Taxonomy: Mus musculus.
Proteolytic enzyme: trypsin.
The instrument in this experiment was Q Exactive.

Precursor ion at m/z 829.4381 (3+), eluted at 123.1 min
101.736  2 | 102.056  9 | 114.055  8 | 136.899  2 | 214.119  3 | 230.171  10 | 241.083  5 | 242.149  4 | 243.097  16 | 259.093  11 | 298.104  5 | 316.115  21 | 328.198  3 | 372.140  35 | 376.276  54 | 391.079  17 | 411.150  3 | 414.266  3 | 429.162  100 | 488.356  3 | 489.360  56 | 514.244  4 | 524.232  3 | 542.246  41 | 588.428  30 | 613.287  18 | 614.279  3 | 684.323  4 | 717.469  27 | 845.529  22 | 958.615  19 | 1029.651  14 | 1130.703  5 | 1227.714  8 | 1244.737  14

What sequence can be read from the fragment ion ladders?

Precursor: m/z 829.4381; charge: 3+; neutral mass: 2485.292 Da.

Stepping through the y ions from the C-terminus, beginning from water plus a proton (19.018):
y1 376.276: +357.258 = K(+229.16)
y2 489.360: +113.084 = L/I
y3 588.428: +99.068 = V
y4 717.469: +129.041 = E
y5 845.529: +128.060 = Q
y6 958.615: +113.086 = L/I
y7 1029.651: +71.036 = A
y8 1130.703: +101.052 = T
y9 1244.737: +114.034 = N
Last y -> MH+ (whole peptide): 1241.56 = an open gap

Reading from the N-terminal end, the b series starts at a proton (1.007):
b1 114.055: +113.048 = A with the terminal +42.01
b2 243.097: +129.042 = E
b3 372.140: +129.043 = E
b4 429.162: +57.022 = G
b5 542.246: +113.084 = L/I
b6 613.287: +71.041 = A
b7 684.323: +71.036 = A

From b 684.323, y 1244.737 and the neutral mass: 558.25 = an open gap

These singly charged ions give only part of the sequence: [Acetyl]-AEEGLAA(558.25 Da)NTALQEVLK[TMT6plex]. L stands for leucine or isoleucine, which have the same mass.

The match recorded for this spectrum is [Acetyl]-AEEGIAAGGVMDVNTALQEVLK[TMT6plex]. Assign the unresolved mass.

Gap 558.25 -> GGVMDV (558.247)
The whole peptide comes to 2485.294 Da, against 2485.292 measured.

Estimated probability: 0.99
Fragment ions: 429.16 [b4], 489.36 [y2], 376.28 [y1], 542.25 [b5], 372.14 [b3], 588.43 [y3], 717.47 [y4], 845.53 [y5], 316.12 [int EEG], 958.62 [y6], 613.29 [b6], 243.10 [b2], 1244.74 [y9], 1029.65 [y7], 259.09 [int EE], 230.17 [whole tag], 102.06 [Imm-E], 114.06 [b1], 1227.71 [y9-NH3], 298.10 [int EEG-H2O], 1130.70 [y8], 241.08 [int EE-H2O], 242.15 [int LQ], 684.32 [b7], 214.12 [int VN], 414.27 [y5-H2O^2+], 411.15 [b4-H2O], 524.23 [b5-H2O]